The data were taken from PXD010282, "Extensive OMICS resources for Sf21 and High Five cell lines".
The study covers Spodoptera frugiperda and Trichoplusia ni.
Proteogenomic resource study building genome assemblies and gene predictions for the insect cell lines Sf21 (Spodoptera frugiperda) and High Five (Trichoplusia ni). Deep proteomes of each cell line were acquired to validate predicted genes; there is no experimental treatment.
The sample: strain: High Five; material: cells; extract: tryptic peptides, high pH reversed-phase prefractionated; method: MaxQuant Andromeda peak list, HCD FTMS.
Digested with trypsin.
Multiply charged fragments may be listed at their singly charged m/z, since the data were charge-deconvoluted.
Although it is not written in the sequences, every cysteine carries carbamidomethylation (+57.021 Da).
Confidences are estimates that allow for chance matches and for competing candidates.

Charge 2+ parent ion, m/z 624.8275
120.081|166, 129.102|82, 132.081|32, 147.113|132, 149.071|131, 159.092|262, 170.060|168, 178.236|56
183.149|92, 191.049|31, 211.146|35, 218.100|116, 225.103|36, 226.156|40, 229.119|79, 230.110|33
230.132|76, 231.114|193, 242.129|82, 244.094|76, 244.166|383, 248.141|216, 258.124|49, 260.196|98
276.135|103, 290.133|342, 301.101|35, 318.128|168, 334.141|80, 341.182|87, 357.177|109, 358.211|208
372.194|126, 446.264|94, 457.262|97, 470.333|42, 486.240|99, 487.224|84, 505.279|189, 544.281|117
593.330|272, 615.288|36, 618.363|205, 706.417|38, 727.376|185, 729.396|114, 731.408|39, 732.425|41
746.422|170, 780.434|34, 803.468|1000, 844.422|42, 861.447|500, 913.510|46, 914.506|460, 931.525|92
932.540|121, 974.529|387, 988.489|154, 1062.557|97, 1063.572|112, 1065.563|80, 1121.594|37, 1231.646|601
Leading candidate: WMQPIFGELK (confidence 99%)
Modified residues: none; Bonds covered: 8 of 9; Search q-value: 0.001; Precursor neutral mass: 1247.640 Da
Ion assignments: 803.468: y7; 914.506: y8-NH3; 290.133: a2; 593.330: y5; 159.092: imm W; 358.211: internal PIF; 318.128: b2; 120.081: imm F; 147.113: y1; 544.281: internal PIFGE; 260.196: y2; 1062.557: y9; 457.262: y8-H2O^2; 446.264: y4; 931.525: y8; 129.102: y1-H2O; 334.141: internal FGE; 913.510: y8-H2O; 706.417: y6